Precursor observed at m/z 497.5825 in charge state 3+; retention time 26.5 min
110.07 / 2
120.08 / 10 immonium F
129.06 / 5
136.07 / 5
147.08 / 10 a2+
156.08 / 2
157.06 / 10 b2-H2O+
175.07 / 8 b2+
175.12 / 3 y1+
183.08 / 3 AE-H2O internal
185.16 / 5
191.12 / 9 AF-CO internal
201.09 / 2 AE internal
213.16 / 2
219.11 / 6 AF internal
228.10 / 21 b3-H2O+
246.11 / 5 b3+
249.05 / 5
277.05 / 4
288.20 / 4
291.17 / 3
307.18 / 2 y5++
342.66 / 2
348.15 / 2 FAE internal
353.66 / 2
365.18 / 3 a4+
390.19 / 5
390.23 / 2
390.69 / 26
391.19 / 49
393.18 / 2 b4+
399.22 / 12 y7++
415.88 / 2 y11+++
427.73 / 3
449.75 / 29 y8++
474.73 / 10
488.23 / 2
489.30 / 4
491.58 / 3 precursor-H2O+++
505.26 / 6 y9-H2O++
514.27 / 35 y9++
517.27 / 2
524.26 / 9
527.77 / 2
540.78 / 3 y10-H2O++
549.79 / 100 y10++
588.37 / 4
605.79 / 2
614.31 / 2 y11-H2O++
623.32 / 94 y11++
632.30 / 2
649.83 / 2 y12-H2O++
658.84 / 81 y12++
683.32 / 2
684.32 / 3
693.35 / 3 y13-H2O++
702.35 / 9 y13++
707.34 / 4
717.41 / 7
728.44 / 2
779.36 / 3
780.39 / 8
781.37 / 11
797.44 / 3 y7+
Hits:
- SSAFAETPSPANRR	near certain
Mods: none
Calculated mass: 1489.7274 Da
Intensity explained: 70%
Backbone bonds with an ion: 9 of 13
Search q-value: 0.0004
Precursor neutral mass: 1489.726 Da

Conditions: Organisms in this study: Yarrowia lipolytica and Rhodotorula toruloides. Experimental condition: strain: IFO0880; material: cells; method: label-free data-dependent acquisition, Orbitrap Fusion Lumos. Proteins were cut into peptides with trypsin. Fragment ions were generated by HCD.